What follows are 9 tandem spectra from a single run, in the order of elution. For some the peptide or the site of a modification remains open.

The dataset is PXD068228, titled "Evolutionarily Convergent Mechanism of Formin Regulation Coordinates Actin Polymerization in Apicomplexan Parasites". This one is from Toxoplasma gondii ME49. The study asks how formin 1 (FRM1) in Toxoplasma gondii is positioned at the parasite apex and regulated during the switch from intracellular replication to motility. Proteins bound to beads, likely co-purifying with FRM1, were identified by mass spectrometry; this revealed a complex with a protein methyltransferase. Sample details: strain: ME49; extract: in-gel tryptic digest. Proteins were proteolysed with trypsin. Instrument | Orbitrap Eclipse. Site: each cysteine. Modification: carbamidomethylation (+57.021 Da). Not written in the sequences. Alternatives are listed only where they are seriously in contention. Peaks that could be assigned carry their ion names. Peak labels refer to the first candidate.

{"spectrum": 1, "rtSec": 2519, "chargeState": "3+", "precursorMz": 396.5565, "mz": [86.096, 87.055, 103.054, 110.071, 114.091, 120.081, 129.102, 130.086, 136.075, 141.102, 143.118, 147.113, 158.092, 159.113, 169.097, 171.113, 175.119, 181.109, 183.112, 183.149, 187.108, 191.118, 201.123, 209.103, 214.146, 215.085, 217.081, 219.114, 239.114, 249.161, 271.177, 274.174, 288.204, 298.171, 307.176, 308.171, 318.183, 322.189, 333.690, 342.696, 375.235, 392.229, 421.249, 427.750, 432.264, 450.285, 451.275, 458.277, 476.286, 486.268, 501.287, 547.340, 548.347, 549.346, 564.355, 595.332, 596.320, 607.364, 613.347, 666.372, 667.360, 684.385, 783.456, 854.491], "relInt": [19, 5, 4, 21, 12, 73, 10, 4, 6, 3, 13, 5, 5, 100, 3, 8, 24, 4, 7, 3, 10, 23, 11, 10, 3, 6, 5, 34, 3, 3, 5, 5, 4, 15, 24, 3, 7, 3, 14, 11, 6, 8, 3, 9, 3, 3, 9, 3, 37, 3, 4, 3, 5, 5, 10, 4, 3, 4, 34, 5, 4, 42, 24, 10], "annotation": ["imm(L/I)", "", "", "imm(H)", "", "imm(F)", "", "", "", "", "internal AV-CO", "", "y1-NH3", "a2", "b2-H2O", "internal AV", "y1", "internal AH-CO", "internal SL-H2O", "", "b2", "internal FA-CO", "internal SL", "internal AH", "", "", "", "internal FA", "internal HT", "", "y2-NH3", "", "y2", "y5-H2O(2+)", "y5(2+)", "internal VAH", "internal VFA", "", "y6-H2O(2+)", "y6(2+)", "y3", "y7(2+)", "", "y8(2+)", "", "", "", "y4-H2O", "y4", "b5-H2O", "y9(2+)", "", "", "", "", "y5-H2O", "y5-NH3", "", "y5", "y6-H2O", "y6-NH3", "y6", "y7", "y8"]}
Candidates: {"SVFAVAHTSLR": "99%"}
Precursor error: +1.5 ppm; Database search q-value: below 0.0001; Taxon: Toxoplasma gondii

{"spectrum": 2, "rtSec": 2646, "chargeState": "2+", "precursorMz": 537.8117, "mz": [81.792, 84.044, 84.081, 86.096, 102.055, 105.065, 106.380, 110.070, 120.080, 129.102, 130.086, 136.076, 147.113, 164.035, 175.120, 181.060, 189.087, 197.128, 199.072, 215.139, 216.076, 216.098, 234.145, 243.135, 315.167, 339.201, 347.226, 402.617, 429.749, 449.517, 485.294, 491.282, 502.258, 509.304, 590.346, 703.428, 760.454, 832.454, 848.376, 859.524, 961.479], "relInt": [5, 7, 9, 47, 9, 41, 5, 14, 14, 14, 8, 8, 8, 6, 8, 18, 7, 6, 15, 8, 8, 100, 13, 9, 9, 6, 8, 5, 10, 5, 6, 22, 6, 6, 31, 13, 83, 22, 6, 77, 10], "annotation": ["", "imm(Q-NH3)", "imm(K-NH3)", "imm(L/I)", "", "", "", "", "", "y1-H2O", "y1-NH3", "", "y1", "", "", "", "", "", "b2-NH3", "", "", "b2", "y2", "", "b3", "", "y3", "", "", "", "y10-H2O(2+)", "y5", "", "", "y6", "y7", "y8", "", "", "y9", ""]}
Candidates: {"SQVGLVGSLSK": "99%"}
Precursor error: +0.7 ppm; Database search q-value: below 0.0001; Taxon: Toxoplasma gondii

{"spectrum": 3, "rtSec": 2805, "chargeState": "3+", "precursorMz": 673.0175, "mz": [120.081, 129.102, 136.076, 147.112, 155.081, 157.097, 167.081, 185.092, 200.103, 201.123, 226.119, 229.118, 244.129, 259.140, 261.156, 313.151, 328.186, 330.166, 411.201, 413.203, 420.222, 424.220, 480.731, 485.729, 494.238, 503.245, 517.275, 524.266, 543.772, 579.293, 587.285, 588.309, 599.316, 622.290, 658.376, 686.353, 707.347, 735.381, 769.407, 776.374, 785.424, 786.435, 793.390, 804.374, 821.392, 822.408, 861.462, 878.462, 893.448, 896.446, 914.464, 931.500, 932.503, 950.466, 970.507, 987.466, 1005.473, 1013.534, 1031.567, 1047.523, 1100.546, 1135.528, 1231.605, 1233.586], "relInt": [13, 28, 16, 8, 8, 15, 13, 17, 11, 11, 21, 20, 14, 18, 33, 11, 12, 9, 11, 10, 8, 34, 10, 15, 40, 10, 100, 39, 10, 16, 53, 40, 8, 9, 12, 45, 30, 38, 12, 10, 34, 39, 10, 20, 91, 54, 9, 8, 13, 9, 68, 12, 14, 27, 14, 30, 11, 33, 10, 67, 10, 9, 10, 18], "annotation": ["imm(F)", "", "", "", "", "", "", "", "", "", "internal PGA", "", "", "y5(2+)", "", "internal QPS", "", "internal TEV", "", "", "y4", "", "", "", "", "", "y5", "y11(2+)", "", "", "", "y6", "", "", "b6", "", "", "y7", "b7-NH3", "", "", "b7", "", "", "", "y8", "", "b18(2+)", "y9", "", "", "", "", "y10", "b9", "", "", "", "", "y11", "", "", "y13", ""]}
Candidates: {"SKTEVLQPSPGASFAPASSR": "99%"}
Precursor error: +1.5 ppm; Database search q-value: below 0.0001; Taxon: Toxoplasma gondii

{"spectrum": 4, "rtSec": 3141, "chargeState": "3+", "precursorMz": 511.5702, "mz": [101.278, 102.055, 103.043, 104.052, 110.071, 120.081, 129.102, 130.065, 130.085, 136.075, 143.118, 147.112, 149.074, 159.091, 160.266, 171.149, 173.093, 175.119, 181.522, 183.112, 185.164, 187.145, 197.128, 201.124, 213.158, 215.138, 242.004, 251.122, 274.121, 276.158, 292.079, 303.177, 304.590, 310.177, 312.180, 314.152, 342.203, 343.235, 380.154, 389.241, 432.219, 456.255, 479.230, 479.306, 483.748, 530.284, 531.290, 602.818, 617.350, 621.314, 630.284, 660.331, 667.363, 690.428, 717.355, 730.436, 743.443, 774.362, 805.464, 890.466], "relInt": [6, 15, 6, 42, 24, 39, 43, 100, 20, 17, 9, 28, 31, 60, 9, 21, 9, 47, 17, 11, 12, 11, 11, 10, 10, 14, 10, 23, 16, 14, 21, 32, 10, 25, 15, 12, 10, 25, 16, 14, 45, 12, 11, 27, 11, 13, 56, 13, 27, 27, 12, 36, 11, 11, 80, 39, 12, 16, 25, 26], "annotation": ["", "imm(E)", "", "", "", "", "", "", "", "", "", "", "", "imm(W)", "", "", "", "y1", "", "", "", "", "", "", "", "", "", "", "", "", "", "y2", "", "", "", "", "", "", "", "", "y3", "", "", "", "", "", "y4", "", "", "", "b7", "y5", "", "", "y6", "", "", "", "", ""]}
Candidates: {"SGPSSVDWGEVEQR": "99%"}
Precursor error: -1.0 ppm; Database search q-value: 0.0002; Taxon: Toxoplasma gondii

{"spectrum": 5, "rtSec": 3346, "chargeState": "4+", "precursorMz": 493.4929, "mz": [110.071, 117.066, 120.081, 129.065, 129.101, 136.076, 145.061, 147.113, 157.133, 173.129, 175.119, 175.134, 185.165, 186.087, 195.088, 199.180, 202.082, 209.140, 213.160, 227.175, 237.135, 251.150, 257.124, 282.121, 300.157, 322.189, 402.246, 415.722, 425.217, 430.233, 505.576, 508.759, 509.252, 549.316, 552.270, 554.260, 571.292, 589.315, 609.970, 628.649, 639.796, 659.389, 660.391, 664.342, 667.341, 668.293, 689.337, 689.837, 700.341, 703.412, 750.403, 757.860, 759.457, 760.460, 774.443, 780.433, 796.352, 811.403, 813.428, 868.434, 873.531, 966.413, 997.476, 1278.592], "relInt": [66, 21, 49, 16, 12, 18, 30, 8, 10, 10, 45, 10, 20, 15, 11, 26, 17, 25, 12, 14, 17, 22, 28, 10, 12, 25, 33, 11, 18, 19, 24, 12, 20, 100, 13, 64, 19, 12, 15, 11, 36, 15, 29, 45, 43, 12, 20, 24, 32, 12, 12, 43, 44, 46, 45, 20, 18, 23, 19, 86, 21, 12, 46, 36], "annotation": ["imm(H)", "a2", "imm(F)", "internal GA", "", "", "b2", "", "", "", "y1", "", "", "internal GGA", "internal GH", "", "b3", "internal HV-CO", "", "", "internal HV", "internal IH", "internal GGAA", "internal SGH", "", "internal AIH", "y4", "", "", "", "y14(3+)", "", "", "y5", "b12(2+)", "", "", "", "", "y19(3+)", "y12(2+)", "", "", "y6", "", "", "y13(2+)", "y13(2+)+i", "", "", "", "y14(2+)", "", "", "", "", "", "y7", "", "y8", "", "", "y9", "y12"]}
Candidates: {"SGGAAIHVSGHEGFDFGAVR": "99%"}
Precursor error: +1.5 ppm; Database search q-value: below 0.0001; Taxon: Toxoplasma gondii

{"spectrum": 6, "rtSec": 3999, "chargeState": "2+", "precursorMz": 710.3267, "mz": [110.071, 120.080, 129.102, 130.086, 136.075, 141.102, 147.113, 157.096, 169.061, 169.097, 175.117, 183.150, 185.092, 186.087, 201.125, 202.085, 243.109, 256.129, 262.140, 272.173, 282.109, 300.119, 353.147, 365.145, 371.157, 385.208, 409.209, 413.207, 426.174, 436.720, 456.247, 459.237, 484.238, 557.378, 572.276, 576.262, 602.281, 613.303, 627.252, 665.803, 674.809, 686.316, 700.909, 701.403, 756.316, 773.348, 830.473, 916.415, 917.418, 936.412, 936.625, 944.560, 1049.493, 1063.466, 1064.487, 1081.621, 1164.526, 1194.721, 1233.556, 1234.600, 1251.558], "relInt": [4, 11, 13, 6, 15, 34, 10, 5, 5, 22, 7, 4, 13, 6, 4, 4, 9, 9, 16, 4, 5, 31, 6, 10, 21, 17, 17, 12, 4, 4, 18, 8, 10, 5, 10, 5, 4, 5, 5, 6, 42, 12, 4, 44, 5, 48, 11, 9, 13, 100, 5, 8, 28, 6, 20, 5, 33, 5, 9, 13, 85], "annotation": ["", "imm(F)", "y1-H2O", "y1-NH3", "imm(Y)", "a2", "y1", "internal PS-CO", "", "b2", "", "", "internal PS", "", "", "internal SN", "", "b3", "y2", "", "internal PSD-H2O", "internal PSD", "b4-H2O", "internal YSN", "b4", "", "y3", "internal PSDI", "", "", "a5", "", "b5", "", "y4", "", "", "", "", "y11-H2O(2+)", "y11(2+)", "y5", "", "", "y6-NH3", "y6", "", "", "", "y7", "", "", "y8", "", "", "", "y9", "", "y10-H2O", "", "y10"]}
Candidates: {"APSDIYSNYFDK": "99%"}
Precursor error: +2.4 ppm; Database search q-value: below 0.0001; Taxon: Toxoplasma gondii

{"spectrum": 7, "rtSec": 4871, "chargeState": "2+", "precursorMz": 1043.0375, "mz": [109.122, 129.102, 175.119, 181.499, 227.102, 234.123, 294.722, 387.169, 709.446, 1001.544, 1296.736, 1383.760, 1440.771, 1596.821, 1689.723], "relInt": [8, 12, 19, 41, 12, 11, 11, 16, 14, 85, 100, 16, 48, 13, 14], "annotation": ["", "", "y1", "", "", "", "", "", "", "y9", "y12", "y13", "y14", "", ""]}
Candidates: {"SGETGGGVGSPVVPFEASVPVR": "60%", "none of these": "40%"}

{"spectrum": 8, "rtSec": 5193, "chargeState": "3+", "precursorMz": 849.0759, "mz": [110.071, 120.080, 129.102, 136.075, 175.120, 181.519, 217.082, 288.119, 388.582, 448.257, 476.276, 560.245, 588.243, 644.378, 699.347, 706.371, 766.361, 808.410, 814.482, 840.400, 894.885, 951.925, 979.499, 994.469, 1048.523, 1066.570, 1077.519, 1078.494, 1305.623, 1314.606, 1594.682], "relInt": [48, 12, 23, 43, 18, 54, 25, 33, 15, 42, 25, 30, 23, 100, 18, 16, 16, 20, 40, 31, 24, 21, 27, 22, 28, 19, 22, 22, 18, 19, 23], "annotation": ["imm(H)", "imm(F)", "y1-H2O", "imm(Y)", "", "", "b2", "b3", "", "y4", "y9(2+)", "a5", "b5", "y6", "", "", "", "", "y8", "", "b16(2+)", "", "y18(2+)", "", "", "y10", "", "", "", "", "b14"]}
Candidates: {"SEAYHGESIVGYWDHGIPVGPFK": "90%"}
Precursor error: -0.6 ppm; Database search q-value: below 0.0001; Taxon: Toxoplasma gondii

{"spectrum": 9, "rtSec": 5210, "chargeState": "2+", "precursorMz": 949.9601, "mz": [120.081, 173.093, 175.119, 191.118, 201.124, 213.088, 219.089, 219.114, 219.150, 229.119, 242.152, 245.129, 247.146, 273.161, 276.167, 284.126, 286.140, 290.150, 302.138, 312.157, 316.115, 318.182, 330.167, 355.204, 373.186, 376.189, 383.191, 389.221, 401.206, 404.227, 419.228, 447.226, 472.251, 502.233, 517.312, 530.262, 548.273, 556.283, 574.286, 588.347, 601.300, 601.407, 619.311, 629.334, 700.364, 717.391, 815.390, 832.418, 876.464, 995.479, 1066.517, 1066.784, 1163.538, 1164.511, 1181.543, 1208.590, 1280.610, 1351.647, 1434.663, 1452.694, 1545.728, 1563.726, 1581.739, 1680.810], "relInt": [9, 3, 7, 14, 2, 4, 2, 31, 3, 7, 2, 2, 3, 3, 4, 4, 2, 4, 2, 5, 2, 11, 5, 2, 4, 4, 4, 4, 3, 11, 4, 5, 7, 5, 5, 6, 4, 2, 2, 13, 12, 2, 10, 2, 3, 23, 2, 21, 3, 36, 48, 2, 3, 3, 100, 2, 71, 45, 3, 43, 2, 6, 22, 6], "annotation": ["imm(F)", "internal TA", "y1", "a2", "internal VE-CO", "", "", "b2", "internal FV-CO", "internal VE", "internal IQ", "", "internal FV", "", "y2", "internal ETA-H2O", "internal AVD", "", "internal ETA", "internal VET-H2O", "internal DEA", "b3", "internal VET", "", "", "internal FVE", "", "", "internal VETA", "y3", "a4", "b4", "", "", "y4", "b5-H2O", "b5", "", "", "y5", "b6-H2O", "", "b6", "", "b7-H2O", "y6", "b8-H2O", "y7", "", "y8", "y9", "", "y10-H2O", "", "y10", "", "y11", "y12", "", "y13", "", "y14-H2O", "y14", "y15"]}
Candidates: {"AFVETAVDAYDEAIQTR": "99%"}
Precursor error: -0.1 ppm; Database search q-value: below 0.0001; Taxon: Toxoplasma gondii